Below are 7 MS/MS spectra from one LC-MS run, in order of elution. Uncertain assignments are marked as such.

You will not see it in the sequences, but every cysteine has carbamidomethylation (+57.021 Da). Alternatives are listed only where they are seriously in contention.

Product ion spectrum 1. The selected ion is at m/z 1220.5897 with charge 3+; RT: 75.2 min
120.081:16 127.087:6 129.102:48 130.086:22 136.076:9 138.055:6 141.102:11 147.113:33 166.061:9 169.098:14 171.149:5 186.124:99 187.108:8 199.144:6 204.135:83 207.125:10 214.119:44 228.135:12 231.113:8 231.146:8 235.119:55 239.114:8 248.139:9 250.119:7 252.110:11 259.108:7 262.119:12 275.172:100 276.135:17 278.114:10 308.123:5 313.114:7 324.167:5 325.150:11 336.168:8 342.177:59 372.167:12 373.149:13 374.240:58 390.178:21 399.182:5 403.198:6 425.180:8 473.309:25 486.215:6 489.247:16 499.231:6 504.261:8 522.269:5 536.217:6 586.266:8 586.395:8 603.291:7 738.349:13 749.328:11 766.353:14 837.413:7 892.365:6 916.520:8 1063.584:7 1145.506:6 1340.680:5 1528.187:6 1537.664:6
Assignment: NVQFNYPHTSVTDVTQNSFHNYFGGSEIVVAGK as its M+3 isotope 85%; none of these 15%
Modifications: none | Residues the ladder does not order: N1-V2, P7-H20, N21-Y22, G24-E27
Peaks accounted for:
120.081 16 Imm-F
127.087 6 none
129.102 48 y1-H2O
130.086 22 y1-NH3
136.076 9 Imm-Y
138.055 6 none
141.102 11 none
147.113 33 y1
166.061 9 none
169.098 14 none
171.149 5 int VV-CO
186.124 99 a2
187.108 8 y2-NH3
199.144 6 int VV
204.135 83 y2
207.125 10 int PH-CO
214.119 44 b2
228.135 12 int VQ
231.113 8 none
231.146 8 none
235.119 55 int PH
239.114 8 int HT
248.139 9 int QF-CO
250.119 7 int NY-CO
252.110 11 int HN
259.108 7 none
262.119 12 int FN
275.172 100 y3
276.135 17 int QF
278.114 10 int NY
308.123 5 none
313.114 7 none
324.167 5 b3-H2O
325.150 11 b3-NH3
336.168 8 int PHT
342.177 59 b3
372.167 12 int SFH
373.149 13 none
374.240 58 y4
390.178 21 int QFN
399.182 5 none
403.198 6 none
425.180 8 int FNY
473.309 25 y5
486.215 6 none
489.247 16 b4
499.231 6 int YPHT
504.261 8 none
522.269 5 int PHTSV
536.217 6 none
586.266 8 b5-NH3
586.395 8 y6
603.291 7 b5
738.349 13 none
749.328 11 b6-NH3
766.353 14 b6
837.413 7 none
892.365 6 none
916.520 8 y10
1063.584 7 y11
1145.506 6 none
1340.680 5 y13
1528.187 6 none
1537.664 6 none

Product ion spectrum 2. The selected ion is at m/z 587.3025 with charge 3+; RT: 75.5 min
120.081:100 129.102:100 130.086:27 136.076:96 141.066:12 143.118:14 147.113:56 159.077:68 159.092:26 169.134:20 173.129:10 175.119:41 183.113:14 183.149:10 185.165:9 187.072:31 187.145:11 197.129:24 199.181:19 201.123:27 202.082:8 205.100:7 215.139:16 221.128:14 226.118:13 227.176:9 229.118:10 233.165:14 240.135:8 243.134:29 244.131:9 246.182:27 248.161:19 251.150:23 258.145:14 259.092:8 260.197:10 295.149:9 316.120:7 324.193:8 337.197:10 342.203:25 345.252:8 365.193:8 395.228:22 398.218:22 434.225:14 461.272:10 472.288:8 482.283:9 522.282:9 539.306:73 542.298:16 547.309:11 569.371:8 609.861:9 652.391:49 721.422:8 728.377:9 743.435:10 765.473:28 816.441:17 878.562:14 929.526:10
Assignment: MTM[Oxidation]DDTGLLLIGGLHR as its M+1 isotope 60%; M[Oxidation]TMDDTGLLLIGGLHR as its M+1 isotope 30%
Peaks accounted for under the best match:
120.081 100 none
129.102 100 none
130.086 27 none
136.076 96 none
141.066 12 none
143.118 14 none
147.113 56 none
159.077 68 none
159.092 26 none
169.134 20 none
173.129 10 none
175.119 41 y1
183.113 14 none
183.149 10 none
185.165 9 none
187.072 31 none
187.145 11 none
197.129 24 none
199.181 19 none
201.123 27 none
202.082 8 none
205.100 7 a2
215.139 16 none
221.128 14 none
226.118 13 none
227.176 9 none
229.118 10 none
233.165 14 none
240.135 8 none
243.134 29 none
244.131 9 none
246.182 27 none
248.161 19 none
251.150 23 none
258.145 14 none
259.092 8 none
260.197 10 none
295.149 9 y2-NH3
316.120 7 none
324.193 8 none
337.197 10 none
342.203 25 none
345.252 8 none
365.193 8 none
395.228 22 none
398.218 22 none
434.225 14 none
461.272 10 none
472.288 8 none
482.283 9 y4
522.282 9 y5-NH3
539.306 73 y5
542.298 16 none
547.309 11 none
569.371 8 none
609.861 9 none
652.391 49 y6
721.422 8 none
728.377 9 none
743.435 10 none
765.473 28 y7
816.441 17 none
878.562 14 y8
929.526 10 none

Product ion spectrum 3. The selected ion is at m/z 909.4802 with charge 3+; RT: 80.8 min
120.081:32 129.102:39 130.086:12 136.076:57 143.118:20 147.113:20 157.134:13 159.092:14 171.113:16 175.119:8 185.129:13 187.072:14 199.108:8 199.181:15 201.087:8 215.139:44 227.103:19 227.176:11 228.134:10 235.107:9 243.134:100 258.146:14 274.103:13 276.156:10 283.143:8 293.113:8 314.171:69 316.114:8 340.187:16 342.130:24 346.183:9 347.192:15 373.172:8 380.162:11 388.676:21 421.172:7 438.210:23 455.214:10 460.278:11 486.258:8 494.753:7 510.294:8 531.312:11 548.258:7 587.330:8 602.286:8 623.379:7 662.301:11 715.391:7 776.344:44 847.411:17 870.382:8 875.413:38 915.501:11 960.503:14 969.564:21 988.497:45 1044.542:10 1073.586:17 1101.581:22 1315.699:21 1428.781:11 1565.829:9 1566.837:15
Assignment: LEALPEDLFMHLSALESLQLQGNR as its M+2 isotope 90%
Modifications: none | Residues the ladder does not order: L1-E2, L4-M10, S13-L15, S17-L18, L20-Q21, G22-N23
Peaks accounted for:
120.081 32 Imm-F
129.102 39 none
130.086 12 none
136.076 57 none
143.118 20 none
147.113 20 none
157.134 13 none
159.092 14 none
171.113 16 none
175.119 8 y1
185.129 13 none
187.072 14 none
199.108 8 none
199.181 15 none
201.087 8 none
215.139 44 a2
227.103 19 none
227.176 11 none
228.134 10 none
235.107 9 none
243.134 100 b2
258.146 14 none
274.103 13 none
276.156 10 none
283.143 8 none
293.113 8 none
314.171 69 b3
316.114 8 none
340.187 16 int LPE
342.130 24 int PED
346.183 9 y3
347.192 15 none
373.172 8 none
380.162 11 none
388.676 21 none
421.172 7 none
438.210 23 none
455.214 10 int LPED
460.278 11 none
486.258 8 none
494.753 7 none
510.294 8 none
531.312 11 none
548.258 7 none
587.330 8 y5
602.286 8 int PEDLF
623.379 7 none
662.301 11 none
715.391 7 y6
776.344 44 none
847.411 17 none
870.382 8 none
875.413 38 none
915.501 11 y8
960.503 14 none
969.564 21 none
988.497 45 none
1044.542 10 y9
1073.586 17 none
1101.581 22 none
1315.699 21 y12
1428.781 11 y13
1565.829 9 y14
1566.837 15 y14 isotope

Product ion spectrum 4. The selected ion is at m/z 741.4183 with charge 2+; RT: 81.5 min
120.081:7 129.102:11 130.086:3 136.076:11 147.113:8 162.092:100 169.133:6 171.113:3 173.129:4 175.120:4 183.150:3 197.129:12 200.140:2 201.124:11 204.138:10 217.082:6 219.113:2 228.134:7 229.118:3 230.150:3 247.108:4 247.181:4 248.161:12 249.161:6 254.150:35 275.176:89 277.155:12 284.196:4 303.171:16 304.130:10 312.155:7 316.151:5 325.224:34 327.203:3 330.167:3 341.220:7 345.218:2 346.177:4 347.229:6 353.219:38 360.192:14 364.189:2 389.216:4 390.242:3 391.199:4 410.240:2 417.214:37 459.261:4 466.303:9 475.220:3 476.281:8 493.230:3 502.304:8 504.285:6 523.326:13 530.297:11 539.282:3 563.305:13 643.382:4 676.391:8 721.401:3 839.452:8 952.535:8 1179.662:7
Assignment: [Delta:H(2)C(2)]-IYGGILYLSEVTK 90%
Modifications: an acetaldehyde adduct on the N-terminus | Residues the ladder does not order: I1-Y2, S9-E10
Peaks accounted for:
120.081 7 none
129.102 11 y1-H2O
130.086 3 y1-NH3
136.076 11 Imm-Y
147.113 8 y1
162.092 100 none
169.133 6 none
171.113 3 none
173.129 4 none
175.120 4 none
183.150 3 none
197.129 12 none
200.140 2 none
201.124 11 none
204.138 10 none
217.082 6 none
219.113 2 none
228.134 7 int GGI
229.118 3 none
230.150 3 y2-H2O
247.108 4 none
247.181 4 none
248.161 12 y2
249.161 6 none
254.150 35 none
275.176 89 a2
277.155 12 none
284.196 4 int GIL
303.171 16 b2
304.130 10 none
312.155 7 int LSE-H2O
316.151 5 int SEV
325.224 34 none
327.203 3 none
330.167 3 int LSE
341.220 7 int GGIL
345.218 2 none
346.177 4 int YLS-H2O
347.229 6 y3
353.219 38 none
360.192 14 b3
364.189 2 int YLS
389.216 4 a4
390.242 3 int ILY
391.199 4 int YGGI
410.240 2 none
417.214 37 b4
459.261 4 none
466.303 9 none
475.220 3 none
476.281 8 none
493.230 3 int YLSE
502.304 8 a5
504.285 6 none
523.326 13 none
530.297 11 b5
539.282 3 none
563.305 13 y5
643.382 4 b6
676.391 8 y6
721.401 3 none
839.452 8 y7
952.535 8 y8
1179.662 7 y11

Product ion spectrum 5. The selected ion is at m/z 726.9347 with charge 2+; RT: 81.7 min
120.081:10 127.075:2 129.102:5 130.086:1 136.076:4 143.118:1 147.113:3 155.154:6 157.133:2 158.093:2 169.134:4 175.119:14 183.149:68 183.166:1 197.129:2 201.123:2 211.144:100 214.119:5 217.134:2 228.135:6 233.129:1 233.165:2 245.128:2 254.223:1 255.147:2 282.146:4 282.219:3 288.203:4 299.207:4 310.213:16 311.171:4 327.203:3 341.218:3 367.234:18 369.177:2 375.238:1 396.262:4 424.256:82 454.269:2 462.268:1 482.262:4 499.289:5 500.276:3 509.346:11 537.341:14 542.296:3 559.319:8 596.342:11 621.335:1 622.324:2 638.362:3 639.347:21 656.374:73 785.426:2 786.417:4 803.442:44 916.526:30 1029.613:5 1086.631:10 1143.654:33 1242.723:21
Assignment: [Delta:H(2)C(2)]-LAVGGLLFPPSSLR 90%
Modifications: an acetaldehyde adduct on the N-terminus | Residues the ladder does not order: L1-A2
Peaks accounted for:
120.081 10 Imm-F
127.075 2 none
129.102 5 none
130.086 1 none
136.076 4 none
143.118 1 none
147.113 3 none
155.154 6 none
157.133 2 none
158.093 2 y1-NH3
169.134 4 none
175.119 14 y1
183.149 68 a2
183.166 1 none
197.129 2 none
201.123 2 int SL
211.144 100 b2
214.119 5 int VGG
217.134 2 int FP-CO
228.135 6 int AVG
233.129 1 none
233.165 2 none
245.128 2 int FP
254.223 1 none
255.147 2 none
282.146 4 int PPS
282.219 3 a3
288.203 4 y2
299.207 4 none
310.213 16 b3
311.171 4 none
327.203 3 int VGGL
341.218 3 int GGLL
367.234 18 b4
369.177 2 int PPSS
375.238 1 y3
396.262 4 a5
424.256 82 b5
454.269 2 none
462.268 1 y4
482.262 4 int PPSSL
499.289 5 none
500.276 3 none
509.346 11 a6
537.341 14 b6
542.296 3 y5-NH3
559.319 8 y5
596.342 11 none
621.335 1 none
622.324 2 none
638.362 3 y6-H2O
639.347 21 y6-NH3
656.374 73 y6
785.426 2 y7-H2O
786.417 4 y7-NH3
803.442 44 y7
916.526 30 y8
1029.613 5 y9
1086.631 10 y10
1143.654 33 y11
1242.723 21 y12

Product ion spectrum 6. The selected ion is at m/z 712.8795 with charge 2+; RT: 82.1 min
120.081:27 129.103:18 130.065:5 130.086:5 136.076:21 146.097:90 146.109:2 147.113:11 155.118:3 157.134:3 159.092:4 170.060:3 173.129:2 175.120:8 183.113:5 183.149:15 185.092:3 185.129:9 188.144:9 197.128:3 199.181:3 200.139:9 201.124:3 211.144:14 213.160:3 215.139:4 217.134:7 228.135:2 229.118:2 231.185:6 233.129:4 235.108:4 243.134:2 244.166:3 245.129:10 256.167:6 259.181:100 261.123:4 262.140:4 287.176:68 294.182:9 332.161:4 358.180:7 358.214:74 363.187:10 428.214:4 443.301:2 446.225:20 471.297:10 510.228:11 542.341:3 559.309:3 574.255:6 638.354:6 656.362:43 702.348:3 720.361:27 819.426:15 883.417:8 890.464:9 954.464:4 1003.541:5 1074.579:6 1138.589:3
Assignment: [Delta:H(2)C(2)]-IFALAYPIM[Oxidation]TDK 90%
Modifications: an acetaldehyde adduct on the N-terminus and oxidation on M9 | Residues the ladder does not order: I1-F2, P7-I8
Peaks accounted for:
120.081 27 Imm-F
129.103 18 y1-H2O
130.065 5 none
130.086 5 y1-NH3
136.076 21 Imm-Y
146.097 90 none
146.109 2 none
147.113 11 y1
155.118 3 none
157.134 3 int AL-CO
159.092 4 none
170.060 3 none
173.129 2 none
175.120 8 none
183.113 5 none
183.149 15 int PI-CO
185.092 3 none
185.129 9 int AL
188.144 9 none
197.128 3 none
199.181 3 none
200.139 9 none
201.124 3 none
211.144 14 int PI
213.160 3 none
215.139 4 none
217.134 7 none
228.135 2 none
229.118 2 none
231.185 6 none
233.129 4 int YP-CO
235.108 4 int AY
243.134 2 none
244.166 3 none
245.129 10 none
256.167 6 int ALA
259.181 100 a2
261.123 4 int YP
262.140 4 y2
287.176 68 b2
294.182 9 none
332.161 4 int AYP
358.180 7 int PIM[Oxidation]
358.214 74 b3
363.187 10 y3
428.214 4 none
443.301 2 a4
446.225 20 y4-CH4SO
471.297 10 b4
510.228 11 y4
542.341 3 b5
559.309 3 y5-CH4SO
574.255 6 int PIM[Oxidation]TD
638.354 6 none
656.362 43 y6-CH4SO
702.348 3 y6-H2O
720.361 27 y6
819.426 15 y7-CH4SO
883.417 8 y7
890.464 9 y8-CH4SO
954.464 4 y8
1003.541 5 y9-CH4SO
1074.579 6 y10-CH4SO
1138.589 3 y10

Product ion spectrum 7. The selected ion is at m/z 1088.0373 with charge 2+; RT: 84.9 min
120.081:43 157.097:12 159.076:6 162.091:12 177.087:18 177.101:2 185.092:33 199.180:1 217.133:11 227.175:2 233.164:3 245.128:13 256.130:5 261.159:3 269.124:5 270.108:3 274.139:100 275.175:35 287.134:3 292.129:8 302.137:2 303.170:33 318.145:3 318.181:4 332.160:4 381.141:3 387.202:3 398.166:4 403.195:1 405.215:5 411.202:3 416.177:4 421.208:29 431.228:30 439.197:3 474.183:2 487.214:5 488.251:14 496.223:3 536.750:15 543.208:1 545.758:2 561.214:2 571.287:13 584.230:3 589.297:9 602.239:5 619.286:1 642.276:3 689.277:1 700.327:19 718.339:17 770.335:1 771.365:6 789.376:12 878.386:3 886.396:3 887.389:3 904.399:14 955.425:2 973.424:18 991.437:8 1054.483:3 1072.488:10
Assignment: [Delta:H(2)C(2)]-IYQGTEADSVFSGFLIFPSA 90%
Modifications: an acetaldehyde adduct on the N-terminus | Residues the ladder does not order: I1-Y2, V10-I16, S19-A20
Peaks accounted for:
120.081 43 Imm-F
157.097 12 int PS-CO
159.076 6 y2-H2O
162.091 12 none
177.087 18 y2
177.101 2 none
185.092 33 int PS
199.180 1 int LI-CO
217.133 11 int FP-CO
227.175 2 int LI
233.164 3 int FL-CO
245.128 13 int FP
256.130 5 y3-H2O
261.159 3 int FL
269.124 5 int QGT-H2O
270.108 3 none
274.139 100 y3
275.175 35 a2
287.134 3 int QGT
292.129 8 int YQ
302.137 2 none
303.170 33 b2
318.145 3 none
318.181 4 int GFL
332.160 4 int FPS
381.141 3 none
387.202 3 none
398.166 4 none
403.195 1 y4-H2O
405.215 5 int SGFL
411.202 3 none
416.177 4 int QGTE
421.208 29 y4
431.228 30 b3
439.197 3 int FSGF
474.183 2 none
487.214 5 none
488.251 14 b4
496.223 3 none
536.750 15 none
543.208 1 none
545.758 2 none
561.214 2 none
571.287 13 b5-H2O
584.230 3 none
589.297 9 b5
602.239 5 none
619.286 1 none
642.276 3 none
689.277 1 none
700.327 19 b6-H2O
718.339 17 b6
770.335 1 none
771.365 6 b7-H2O
789.376 12 b7
878.386 3 none
886.396 3 b8-H2O
887.389 3 none
904.399 14 b8
955.425 2 none
973.424 18 b9-H2O
991.437 8 b9
1054.483 3 none
1072.488 10 b10-H2O

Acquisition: Protein digestion was performed with trypsin. Run on Q Exactive, fragmented with HCD.